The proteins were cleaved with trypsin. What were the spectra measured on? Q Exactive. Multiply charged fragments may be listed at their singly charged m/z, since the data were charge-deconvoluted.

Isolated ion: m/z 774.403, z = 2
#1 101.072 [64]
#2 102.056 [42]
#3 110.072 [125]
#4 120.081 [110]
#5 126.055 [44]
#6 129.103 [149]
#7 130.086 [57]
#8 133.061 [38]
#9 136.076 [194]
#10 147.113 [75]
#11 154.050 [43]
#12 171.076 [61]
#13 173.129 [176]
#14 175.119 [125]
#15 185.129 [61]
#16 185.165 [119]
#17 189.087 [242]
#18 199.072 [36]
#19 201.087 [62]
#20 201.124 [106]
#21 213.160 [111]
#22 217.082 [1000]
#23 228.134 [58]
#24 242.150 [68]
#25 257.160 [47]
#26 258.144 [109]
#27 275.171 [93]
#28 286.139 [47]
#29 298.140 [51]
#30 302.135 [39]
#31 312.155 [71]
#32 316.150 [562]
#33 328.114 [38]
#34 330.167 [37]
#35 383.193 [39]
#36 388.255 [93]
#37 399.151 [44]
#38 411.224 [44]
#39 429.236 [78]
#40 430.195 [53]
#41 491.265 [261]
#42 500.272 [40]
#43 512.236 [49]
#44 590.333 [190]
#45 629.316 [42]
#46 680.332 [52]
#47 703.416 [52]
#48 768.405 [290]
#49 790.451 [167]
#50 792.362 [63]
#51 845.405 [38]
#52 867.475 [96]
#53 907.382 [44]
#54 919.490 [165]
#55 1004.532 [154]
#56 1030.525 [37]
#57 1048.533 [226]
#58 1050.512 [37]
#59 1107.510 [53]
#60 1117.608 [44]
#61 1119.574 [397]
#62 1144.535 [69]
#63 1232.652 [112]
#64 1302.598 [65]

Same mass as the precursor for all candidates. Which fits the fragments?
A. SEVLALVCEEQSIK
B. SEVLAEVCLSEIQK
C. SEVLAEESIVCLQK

Answer: C
Matched b and y ion counts: 8 for A, 12 for B and 16 for C.

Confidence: secure
Peak identities:
217.08 → b2
316.15 → b3
1119.57 → y10
491.27 → y4
189.09 → a2
1048.53 → y9
590.33 → y5
173.13 → int. SI-CO
790.45 → y7
919.49 → y8
129.10 → y1-H2O
185.17 → int. VL-CO
1232.65 → y11
213.16 → int. VL
258.14 → y2-NH3
201.12 → int. SI
388.26 → y3
275.17 → y2
429.24 → b4
147.11 → y1
312.16 → int. ESI-H2O
242.15 → int. LQ
101.07 → imm. Q
201.09 → int. AE
185.13 → int. LA
130.09 → y1-NH3
703.42 → y6
298.14 → b3-H2O
257.16 → y2-H2O
411.22 → b4-H2O
629.32 → b6
102.06 → imm. E
500.27 → b5
330.17 → int. ESI
1030.53 → y9-H2O
199.07 → b2-H2O